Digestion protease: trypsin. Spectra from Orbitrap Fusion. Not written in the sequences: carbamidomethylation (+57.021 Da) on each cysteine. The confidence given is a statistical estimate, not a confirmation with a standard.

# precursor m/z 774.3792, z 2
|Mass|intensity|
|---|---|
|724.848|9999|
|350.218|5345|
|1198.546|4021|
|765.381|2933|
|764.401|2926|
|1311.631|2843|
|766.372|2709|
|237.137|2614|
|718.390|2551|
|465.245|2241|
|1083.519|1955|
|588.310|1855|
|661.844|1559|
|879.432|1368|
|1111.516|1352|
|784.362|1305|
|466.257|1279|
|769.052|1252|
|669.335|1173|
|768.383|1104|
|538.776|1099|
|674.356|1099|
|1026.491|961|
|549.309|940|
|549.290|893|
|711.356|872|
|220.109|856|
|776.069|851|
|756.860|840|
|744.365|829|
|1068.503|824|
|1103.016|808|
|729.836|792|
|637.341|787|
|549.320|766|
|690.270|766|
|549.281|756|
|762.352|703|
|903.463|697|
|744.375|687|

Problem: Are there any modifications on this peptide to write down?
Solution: No reportable modification.

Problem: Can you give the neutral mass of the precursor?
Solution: Neutral mass = 2 × (m/z − 1.00728) = 1546.744 Da.

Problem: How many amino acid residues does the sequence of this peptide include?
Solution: A total of 13 residues.

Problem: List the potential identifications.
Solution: VHLDGFDQSNFLR
Posterior probability: 99%

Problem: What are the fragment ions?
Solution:
| m/z | ion |
|---|---|
| 724.85 | y(12) 2+ |
| 350.22 | b(3) |
| 1198.55 | y(10) |
| 765.38 | prec-H2O 2+ |
| 764.40 | y(6) |
| 1311.63 | y(11) |
| 237.14 | b(2) |
| 465.25 | b(4) |
| 1083.52 | y(9) |
| 879.43 | y(7) |
| 784.36 | b(7) |
| 669.34 | b(6) |
| 1026.49 | y(8) |
| 549.32 | y(4) |

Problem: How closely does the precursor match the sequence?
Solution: Computed m/z 774.3837, giving -5.8 ppm error.

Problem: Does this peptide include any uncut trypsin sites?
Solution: No site was missed.

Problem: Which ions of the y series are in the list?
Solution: y4, y6, y7, y8, y9, y10, y11 and y12.